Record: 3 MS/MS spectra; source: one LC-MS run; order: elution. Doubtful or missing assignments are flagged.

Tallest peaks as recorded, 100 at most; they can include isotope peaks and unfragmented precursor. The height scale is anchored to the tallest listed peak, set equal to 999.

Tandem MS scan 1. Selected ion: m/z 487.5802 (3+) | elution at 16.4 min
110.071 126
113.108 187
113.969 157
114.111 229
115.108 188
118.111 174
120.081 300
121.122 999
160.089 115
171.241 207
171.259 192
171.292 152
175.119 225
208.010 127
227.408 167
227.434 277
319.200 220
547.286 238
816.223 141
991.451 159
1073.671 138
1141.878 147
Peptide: no peptide assigned
Observed mass: 1459.719 Da

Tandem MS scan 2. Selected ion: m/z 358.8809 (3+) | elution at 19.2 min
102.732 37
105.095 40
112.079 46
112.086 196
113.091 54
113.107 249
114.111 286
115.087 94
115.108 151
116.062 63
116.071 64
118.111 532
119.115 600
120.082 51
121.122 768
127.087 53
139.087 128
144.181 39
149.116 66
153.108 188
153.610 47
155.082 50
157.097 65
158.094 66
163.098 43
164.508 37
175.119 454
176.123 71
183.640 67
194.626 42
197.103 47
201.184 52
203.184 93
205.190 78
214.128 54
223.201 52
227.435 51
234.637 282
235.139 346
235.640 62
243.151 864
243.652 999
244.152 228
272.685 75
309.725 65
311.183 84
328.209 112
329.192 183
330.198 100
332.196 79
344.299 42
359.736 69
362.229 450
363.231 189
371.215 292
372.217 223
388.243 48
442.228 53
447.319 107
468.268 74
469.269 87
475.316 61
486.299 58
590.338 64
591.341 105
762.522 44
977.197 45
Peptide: [+304.2054]-GIDPGRR - 45%; else other - 55%
Observed mass: 1073.621 Da
Explained peaks: 175.119 = y1, 388.243 = y3, 194.626 = y3²⁺, 243.151 = y4²⁺, 362.229 = b1, 475.316 = b2, 590.338 = b3, 158.094 = y1-NH3, 371.215 = y3-NH3, 468.268 = y4-NH3, 234.637 = y4-NH3²⁺, 447.319 = a2, 127.087 = int PG-CO, 155.082 = int PG, 214.128 = int GR, 311.183 = int PGR, 112.086 = imm(R-NH3), 113.107 = tag reporter, 114.111 = tag reporter, 115.108 = tag reporter, 118.111 = tag reporter, 119.115 = tag reporter, 121.122 = tag reporter, 113.091 = imm(R-NH3) M+1, 176.123 = y1 M+1, 363.231 = b1 M+1

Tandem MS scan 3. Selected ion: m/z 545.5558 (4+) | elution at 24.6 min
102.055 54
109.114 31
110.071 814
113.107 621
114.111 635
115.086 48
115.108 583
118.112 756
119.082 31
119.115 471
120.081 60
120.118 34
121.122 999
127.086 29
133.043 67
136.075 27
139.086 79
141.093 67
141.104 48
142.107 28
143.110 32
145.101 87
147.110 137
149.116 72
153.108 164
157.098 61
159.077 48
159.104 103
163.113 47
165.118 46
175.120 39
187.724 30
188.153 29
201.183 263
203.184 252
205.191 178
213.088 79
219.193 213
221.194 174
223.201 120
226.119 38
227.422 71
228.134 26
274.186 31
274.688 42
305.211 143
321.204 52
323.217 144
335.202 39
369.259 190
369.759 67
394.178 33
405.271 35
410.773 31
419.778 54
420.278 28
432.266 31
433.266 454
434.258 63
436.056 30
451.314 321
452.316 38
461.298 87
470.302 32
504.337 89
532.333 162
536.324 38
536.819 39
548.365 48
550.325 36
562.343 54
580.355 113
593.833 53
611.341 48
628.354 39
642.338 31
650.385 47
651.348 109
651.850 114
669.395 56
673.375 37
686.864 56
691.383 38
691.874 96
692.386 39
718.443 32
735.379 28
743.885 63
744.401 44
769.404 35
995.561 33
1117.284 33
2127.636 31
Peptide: unidentified
Observed mass: 2178.194 Da

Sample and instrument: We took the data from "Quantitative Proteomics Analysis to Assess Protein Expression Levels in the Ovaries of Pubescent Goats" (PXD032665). Sample species: Capra hircus. Conditions of this sample: strain: Anhui white goat; material: ovary; itraq mix: prepubertal and pubertal ovaries. Proteins were digested with trypsin. Instrument | Q Exactive HF.